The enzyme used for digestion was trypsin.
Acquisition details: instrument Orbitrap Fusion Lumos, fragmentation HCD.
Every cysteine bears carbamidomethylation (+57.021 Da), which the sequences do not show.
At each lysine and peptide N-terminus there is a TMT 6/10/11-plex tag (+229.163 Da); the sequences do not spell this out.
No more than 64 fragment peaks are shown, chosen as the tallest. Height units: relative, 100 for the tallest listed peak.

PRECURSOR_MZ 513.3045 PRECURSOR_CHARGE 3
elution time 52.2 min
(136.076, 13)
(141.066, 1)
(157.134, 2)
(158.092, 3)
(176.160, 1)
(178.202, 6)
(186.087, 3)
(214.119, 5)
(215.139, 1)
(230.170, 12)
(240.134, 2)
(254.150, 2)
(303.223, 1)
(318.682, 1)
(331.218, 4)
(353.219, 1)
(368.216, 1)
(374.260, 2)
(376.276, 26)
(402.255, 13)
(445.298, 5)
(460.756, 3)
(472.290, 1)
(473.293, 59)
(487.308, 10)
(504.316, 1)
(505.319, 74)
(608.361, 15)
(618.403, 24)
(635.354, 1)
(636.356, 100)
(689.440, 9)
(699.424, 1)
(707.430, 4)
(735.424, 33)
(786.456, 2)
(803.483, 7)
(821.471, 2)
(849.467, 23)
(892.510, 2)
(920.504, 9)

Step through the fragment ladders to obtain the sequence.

The precursor sits at m/z 513.3045 with charge 3+, so the neutral mass is 1536.892 Da.

y ladder from the C-terminus, baseline water + proton = 19.018:
y1 376.276: +357.258 = K(+229.16)
y2 505.319: +129.043 = E
y3 618.403: +113.084 = L/I
y4 689.440: +71.037 = A
y5 803.483: +114.043 = N
From the end of the y ladder to the whole peptide (MH+): 734.42 = a gap, left open

b series from the N-terminal end, starting value H+ (1.007):
b1 331.218: +330.211 = T with the terminal +229.16
b2 402.255: +71.037 = A
b3 473.293: +71.038 = A
b4 636.356: +163.063 = Y
b5 735.424: +99.068 = V
b6 849.467: +114.043 = N
b7 920.504: +71.037 = A
Delta (MH+ - H2O - last b): 599.38 = a gap, left open

We match the spectrum to TAAYVNAIEK, calculated mass 1536.892 Da. The masses do not tell L from I, so that choice is not read from the ladders.

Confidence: 99%
Labelled peaks: immonium Y (136.08); internal NA-CO (158.09); internal NA (186.09); internal VN (214.12); intact tag (230.17); a1 (303.22); b1 (331.22); a2 (374.26); y1 (376.28); b2 (402.26); a3 (445.30); b3 (473.29); y2-H2O (487.31); y2 (505.32); a4 (608.36); y3 (618.40); b4 (636.36); y4 (689.44); a5 (707.43); b5 (735.42); y5-NH3 (786.46); y5 (803.48); a6 (821.47); b6 (849.47); a7 (892.51); b7 (920.50)